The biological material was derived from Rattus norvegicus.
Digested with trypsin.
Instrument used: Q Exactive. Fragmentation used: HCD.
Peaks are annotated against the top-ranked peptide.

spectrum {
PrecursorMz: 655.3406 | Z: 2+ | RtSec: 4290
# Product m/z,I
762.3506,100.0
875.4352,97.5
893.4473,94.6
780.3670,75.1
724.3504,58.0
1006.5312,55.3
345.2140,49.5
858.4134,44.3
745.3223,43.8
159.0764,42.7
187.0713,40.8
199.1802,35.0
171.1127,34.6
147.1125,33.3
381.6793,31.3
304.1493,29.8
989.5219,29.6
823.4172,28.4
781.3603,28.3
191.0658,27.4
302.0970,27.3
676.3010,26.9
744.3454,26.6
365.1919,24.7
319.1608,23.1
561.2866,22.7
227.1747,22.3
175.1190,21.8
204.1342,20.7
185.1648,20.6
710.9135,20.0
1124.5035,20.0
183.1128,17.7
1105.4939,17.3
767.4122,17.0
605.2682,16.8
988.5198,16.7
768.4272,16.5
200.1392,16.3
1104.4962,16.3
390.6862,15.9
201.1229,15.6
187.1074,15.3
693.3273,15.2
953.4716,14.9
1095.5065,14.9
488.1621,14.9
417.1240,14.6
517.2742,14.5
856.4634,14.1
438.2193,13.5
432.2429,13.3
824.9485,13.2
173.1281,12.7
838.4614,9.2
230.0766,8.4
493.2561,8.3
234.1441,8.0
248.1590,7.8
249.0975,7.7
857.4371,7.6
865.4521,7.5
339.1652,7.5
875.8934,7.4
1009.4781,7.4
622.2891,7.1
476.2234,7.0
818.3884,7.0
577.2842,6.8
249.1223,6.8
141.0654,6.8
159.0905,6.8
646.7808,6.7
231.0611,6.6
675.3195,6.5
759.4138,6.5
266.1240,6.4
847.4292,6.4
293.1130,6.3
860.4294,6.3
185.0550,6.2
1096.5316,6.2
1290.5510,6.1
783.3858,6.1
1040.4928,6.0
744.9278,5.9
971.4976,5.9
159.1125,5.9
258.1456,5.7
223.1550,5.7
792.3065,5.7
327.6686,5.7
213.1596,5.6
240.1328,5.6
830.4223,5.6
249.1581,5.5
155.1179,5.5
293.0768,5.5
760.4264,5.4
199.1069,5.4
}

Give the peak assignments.
762.3506 b7-H2O | 875.4352 b8-H2O | 893.4473 b8 | 780.3670 b7 | 1006.5312 b9 | 381.6793 b7-H2O^2 | 304.1493 y3 | 191.0658 y2 | 676.3010 b6-NH3 | 365.1919 b3 | 605.2682 b5-NH3 | 988.5198 b9-H2O | 390.6862 b7^2 | 693.3273 b6 | 438.2193 b8-H2O^2 | 493.2561 b4 | 249.0975 b2-NH3 | 865.4521 a8 | 622.2891 b5 | 476.2234 b4-NH3 | 675.3195 b6-H2O | 266.1240 b2

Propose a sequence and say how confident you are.
QHVQEASILLGD, probability 99%
Apparently also in the isolation window: DADDAVYELDGK (2+), giving 147.1125 y1 | 187.0713 b2 | 204.1342 y2 | 302.0970 b3 | 319.1608 y3 | 417.1240 b4 | 432.2429 y4 | 488.1621 b5 | 561.2866 y5 | 724.3504 y6 | 823.4172 y7 | 1009.4781 y9 | 1124.5035 y10